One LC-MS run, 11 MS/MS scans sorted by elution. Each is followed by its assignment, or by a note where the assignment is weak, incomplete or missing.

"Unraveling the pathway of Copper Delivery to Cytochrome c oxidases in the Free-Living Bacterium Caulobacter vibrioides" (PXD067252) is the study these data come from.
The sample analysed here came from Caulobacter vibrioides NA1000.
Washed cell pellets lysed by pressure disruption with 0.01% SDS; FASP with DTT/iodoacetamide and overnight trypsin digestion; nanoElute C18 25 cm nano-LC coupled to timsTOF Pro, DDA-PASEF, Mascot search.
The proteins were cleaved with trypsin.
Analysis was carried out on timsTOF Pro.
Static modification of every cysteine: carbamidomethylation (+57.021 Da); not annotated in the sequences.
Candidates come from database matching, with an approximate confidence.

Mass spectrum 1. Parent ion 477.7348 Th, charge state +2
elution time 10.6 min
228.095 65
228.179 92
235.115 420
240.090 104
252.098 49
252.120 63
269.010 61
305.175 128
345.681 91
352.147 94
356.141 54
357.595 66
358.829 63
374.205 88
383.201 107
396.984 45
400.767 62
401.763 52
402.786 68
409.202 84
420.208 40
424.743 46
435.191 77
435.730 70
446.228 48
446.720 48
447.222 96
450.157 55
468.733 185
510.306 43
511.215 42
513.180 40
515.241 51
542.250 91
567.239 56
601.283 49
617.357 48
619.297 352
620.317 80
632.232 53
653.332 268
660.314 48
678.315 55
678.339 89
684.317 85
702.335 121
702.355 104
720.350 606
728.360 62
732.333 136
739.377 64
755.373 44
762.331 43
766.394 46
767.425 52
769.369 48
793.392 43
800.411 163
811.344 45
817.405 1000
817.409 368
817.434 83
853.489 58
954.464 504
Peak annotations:
y5: 619.297
y6 +T: 720.350
y7 +P: 817.405
y7(2+): 409.202
b2 +HP: 235.115
y4-17: 515.241
y5-18: 601.283
y6-18: 702.335
b7-18: 762.331
parent-18(2+): 468.733
Proposed peptide: HPTSVEER
P(correct): 90%
Theoretical neutral mass: 953.4567 Da
Error: -1.7 ppm
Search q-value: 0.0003

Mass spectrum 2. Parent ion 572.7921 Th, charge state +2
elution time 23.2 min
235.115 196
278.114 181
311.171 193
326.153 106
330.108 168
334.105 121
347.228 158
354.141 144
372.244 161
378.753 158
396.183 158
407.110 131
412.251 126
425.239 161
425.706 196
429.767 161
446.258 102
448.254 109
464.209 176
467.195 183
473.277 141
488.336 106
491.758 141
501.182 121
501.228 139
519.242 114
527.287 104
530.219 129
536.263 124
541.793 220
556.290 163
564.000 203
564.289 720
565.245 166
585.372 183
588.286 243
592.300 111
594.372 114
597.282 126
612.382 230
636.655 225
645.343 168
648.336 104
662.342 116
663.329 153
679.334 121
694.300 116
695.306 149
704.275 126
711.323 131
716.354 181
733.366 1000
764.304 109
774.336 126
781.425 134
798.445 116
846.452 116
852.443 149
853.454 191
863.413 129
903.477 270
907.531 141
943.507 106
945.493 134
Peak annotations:
y6: 612.382
y8 +AD: 798.445
y9 +M[Oxidation]: 945.493
b8: 774.336
y8-17: 781.425
b3-17: 330.108
parent-17(2+): 564.289
Proposed peptide: QAM[Oxidation]ADAGIPVR
P(correct): 90%
Theoretical neutral mass: 1143.5706 Da
Error: -0.9 ppm
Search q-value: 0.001

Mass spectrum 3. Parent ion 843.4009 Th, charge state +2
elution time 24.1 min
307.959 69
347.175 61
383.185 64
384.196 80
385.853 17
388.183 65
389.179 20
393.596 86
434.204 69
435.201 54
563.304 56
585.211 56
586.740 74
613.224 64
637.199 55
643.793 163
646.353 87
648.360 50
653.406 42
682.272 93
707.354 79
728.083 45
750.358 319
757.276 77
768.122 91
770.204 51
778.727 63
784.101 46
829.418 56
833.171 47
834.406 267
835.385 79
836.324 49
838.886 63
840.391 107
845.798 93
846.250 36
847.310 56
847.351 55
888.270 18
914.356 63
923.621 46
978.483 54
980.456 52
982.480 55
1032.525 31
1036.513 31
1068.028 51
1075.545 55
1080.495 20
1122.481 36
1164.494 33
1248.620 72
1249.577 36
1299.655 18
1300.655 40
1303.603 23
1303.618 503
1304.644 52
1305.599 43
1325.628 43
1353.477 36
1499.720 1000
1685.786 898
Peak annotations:
y4: 434.204
y6 +VI: 646.353
y9 +GQM[Oxidation]: 978.483
y13: 1303.603
y15 +PV: 1499.720
y15(2+): 750.358
b4: 383.185
y13-17(2+): 643.793
b12-17: 1122.481
parent-18(2+): 834.406
parent: 1685.786
Proposed peptide: GEPVGPNGGQM[Oxidation]VISGDR
P(correct): 90%
Theoretical neutral mass: 1684.7839 Da
Error: +2.0 ppm
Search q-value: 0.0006

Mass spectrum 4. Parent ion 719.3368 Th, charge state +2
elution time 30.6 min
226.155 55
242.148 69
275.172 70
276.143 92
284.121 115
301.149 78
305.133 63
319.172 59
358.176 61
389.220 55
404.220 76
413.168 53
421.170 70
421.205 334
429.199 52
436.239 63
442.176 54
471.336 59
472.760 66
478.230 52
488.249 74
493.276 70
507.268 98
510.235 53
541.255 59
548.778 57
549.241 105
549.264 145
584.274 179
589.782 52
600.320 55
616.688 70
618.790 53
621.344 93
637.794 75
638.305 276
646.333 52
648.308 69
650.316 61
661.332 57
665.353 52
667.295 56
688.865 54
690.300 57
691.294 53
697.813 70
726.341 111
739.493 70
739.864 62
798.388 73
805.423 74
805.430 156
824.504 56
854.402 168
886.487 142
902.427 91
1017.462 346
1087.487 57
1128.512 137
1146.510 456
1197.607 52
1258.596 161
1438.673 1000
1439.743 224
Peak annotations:
y4: 549.264
y5 +T: 650.316
y7 +GF: 854.402
y8 +Y: 1017.462
y9 +E: 1146.510
y10(2+) +K: 637.794
b3 +YKE: 421.205
b4 +Y: 584.274
y9-18: 1128.512
int(KEYG): 478.230
Proposed peptide: YKEYGFTSWEK
P(correct): 99%
Theoretical neutral mass: 1436.6612 Da
Error: -1.5 ppm
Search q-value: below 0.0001

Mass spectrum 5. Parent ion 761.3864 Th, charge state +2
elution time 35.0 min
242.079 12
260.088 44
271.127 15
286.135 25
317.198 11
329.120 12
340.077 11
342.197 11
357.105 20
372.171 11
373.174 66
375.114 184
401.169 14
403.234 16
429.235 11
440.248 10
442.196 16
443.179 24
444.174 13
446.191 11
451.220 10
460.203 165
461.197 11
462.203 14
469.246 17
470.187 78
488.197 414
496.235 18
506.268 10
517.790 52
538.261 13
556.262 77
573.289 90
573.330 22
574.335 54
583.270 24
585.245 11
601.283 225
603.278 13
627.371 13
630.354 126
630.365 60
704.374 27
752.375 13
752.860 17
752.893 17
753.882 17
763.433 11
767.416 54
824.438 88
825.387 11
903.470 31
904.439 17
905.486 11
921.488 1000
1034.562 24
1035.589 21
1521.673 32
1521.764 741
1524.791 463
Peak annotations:
y3 +LDR: 403.234
y5 +GL: 573.330
y6 +G: 630.354
y7 +H: 767.416
y8 +G: 824.438
y9 +P: 921.488
y10 +I: 1034.562
y10(2+): 517.790
y11(2+) +L: 574.335
b3 +DSG: 260.088
b4 +D: 375.114
b5 +L: 488.197
b6 +I: 601.283
y9-18: 903.470
b3-18: 242.079
b4-18: 357.105
b5-18: 470.187
b6-18: 583.270
a5: 460.203
a6: 573.289
parent-18(2+): 752.375
parent: 1521.764
int(SGDL): 373.174
Proposed peptide: DSGDLIPGHGGLLDR
P(correct): 99%
Theoretical neutral mass: 1520.7583 Da
Error: -0.0 ppm
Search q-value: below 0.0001

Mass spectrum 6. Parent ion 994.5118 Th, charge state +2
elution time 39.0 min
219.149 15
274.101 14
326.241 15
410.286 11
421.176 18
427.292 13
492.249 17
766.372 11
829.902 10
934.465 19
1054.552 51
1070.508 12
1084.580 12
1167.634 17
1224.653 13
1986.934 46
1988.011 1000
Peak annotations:
y9: 1054.552
y10 +L: 1167.634
y11 +G: 1224.653
b3 +SGE: 274.101
b4 +F: 421.176
b9: 934.465
parent: 1988.011
Proposed peptide: SGEFVMIGLPPREELGEK
P(correct): 90%
Theoretical neutral mass: 1987.0085 Da
Error: +0.3 ppm
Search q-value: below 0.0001

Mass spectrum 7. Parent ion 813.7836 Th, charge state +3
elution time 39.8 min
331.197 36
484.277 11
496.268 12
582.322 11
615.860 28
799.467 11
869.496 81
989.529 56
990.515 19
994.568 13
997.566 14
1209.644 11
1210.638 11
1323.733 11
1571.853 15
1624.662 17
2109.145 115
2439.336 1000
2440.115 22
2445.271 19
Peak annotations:
y3 +PSK: 331.197
y9: 989.529
y11(2+) +LK: 615.860
b8: 869.496
b12: 1209.644
b19(2+): 997.566
b20 +D: 2109.145
parent: 2439.336
int(PAGDLK): 582.322
b12 M+1: 1210.638
Proposed peptide: AVRPVFQAPAGDLKPFVSIDPSK
P(correct): 60%

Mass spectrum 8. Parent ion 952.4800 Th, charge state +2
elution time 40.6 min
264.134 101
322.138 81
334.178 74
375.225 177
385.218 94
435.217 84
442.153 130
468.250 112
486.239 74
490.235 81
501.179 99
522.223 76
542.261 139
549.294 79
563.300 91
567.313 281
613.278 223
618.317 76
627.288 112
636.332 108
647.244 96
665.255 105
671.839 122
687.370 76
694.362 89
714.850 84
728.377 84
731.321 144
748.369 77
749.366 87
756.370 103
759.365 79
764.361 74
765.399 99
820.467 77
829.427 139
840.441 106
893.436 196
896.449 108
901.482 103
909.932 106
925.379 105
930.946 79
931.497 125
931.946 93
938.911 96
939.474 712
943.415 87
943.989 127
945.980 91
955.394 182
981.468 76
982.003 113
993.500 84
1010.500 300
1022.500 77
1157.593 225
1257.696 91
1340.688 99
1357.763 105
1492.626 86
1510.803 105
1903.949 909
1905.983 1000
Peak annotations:
y3 +LDK: 375.225
y9: 939.474
y10 +A: 1010.500
y11 +F: 1157.593
y13(2+) +AN: 671.839
b10: 1022.500
y10-17: 993.500
parent: 1903.949
Proposed peptide: VLGYEANFAGTSFATLDK
P(correct): 90%
Theoretical neutral mass: 1902.9363 Da
Error: +4.8 ppm
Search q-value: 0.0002

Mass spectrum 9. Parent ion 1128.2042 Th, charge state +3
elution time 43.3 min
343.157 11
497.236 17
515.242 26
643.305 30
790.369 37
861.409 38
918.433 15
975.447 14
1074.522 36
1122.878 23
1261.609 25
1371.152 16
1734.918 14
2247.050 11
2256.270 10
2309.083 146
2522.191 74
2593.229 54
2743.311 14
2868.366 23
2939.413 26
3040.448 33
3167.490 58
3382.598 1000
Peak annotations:
y16: 1734.918
y21: 2309.083
y24 +GGV: 2522.191
y24(2+): 1261.609
y25 +A: 2593.229
y27 +QF: 2868.366
y28 +A: 2939.413
y29 +T: 3040.448
b4: 343.157
b6 +TA: 515.242
b7 +Q: 643.305
b8 +F: 790.369
b9 +A: 861.409
b10 +G: 918.433
b11 +G: 975.447
b12 +V: 1074.522
b23: 2247.050
b6-18: 497.236
parent: 3382.598
Proposed peptide: DVGATAQFAGGVPAMCDGVTQGRPGMELSLFSR
P(correct): 90%
Theoretical neutral mass: 3381.5904 Da
Error: +0.1 ppm
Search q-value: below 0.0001

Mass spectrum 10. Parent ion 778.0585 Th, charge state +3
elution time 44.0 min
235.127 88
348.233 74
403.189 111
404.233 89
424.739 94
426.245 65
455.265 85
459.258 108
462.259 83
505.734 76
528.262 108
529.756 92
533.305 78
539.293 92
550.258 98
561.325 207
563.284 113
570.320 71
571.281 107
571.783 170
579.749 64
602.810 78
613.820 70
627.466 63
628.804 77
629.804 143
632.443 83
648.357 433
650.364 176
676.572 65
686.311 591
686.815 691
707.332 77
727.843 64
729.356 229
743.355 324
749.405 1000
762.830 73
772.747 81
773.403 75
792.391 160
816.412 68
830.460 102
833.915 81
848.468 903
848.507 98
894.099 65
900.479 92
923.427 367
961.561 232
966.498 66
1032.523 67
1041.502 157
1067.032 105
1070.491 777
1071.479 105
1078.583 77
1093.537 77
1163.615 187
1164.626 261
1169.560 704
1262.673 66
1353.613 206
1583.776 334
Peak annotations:
y4: 462.259
y5 +V: 561.325
y6 +S: 648.357
y7 +T: 749.405
y8 +V: 848.468
y8(2+): 424.739
y9 +I: 961.561
y11 +SD: 1163.615
y12 +V: 1262.673
y20(2+): 1067.032
b9: 923.427
b10 +F: 1070.491
b11 +V: 1169.560
b12(2+) +S: 628.804
b13(2+) +D: 686.311
b15 +IV: 1583.776
b15(2+): 792.391
b21(2+): 1093.537
y8-18: 830.460
b13-18: 1353.613
b16-18(2+): 833.915
b20-17(2+): 1041.502
b13(2+) M+1: 686.815
y11 M+1: 1164.626
Proposed peptide: AQAEHVGTEFVSDIVTSVDLSK
P(correct): 99%
Theoretical neutral mass: 2331.1594 Da
Error: -2.5 ppm
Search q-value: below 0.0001

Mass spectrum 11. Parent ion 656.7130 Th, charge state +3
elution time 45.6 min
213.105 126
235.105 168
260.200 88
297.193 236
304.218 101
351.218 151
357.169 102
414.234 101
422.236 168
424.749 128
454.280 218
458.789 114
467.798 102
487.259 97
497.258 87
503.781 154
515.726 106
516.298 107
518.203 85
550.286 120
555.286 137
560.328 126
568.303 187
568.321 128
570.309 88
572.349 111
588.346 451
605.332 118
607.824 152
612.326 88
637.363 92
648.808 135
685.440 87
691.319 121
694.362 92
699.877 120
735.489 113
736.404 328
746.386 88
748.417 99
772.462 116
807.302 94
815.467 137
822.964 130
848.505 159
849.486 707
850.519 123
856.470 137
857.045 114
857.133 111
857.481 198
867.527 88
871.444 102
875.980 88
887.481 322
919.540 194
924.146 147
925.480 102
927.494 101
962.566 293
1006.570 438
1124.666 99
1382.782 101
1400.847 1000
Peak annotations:
y5: 588.346
y6(2+) +L: 351.218
y7 +F: 848.505
y7(2+): 424.749
y8 +A: 919.540
y9 +S: 1006.570
y9(2+): 503.781
y10(2+) +I: 560.328
y13 +PAL: 1400.847
b6: 568.303
b8 +PA: 736.404
b9 +L: 849.486
b10 +I: 962.566
b15(2+): 748.417
b11-18(2+): 516.298
int(GLKD): 414.234
Proposed peptide: GPGLKDPALISAFLDAVKR
P(correct): 99%
Theoretical neutral mass: 1967.1204 Da
Error: -1.6 ppm
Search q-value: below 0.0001